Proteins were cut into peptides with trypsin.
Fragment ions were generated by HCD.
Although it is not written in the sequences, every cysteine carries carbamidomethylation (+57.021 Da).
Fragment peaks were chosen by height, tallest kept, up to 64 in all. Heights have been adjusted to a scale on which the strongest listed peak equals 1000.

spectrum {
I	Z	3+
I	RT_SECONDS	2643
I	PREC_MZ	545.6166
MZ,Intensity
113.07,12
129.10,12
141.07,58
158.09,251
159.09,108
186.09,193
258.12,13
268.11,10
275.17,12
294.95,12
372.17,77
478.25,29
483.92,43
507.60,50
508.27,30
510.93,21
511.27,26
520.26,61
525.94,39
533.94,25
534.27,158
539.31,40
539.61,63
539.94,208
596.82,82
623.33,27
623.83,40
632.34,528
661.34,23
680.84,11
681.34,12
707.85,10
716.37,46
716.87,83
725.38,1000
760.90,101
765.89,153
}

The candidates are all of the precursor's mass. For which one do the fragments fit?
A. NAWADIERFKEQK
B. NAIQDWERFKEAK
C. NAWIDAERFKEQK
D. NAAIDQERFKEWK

Final answer: A, NAWADIERFKEQK. The b and y ion matches total 9 for A, 3 for B, 7 for C and 3 for D.

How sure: confident
Annotated peaks: 129.10 [y1-18] | 158.09 [a2] | 159.09 [immonium W] | 186.09 [b2] | 258.12 [internal AW] | 275.17 [y2] | 372.17 [b3] | 483.92 [y11(3+)] | 507.60 [y12(3+)] | 539.31 [y8(2+)] | 539.61 [precursor-18(3+)] | 539.94 [precursor-17(3+)] | 596.82 [y9(2+)] | 623.33 [y10-18(2+)] | 623.83 [y10-18(2+)+i] | 632.34 [y10(2+)] | 680.84 [b11(2+)] | 681.34 [b11(2+)+i] | 716.37 [y11-18(2+)] | 716.87 [y11-17(2+)] | 725.38 [y11(2+)] | 760.90 [y12(2+)]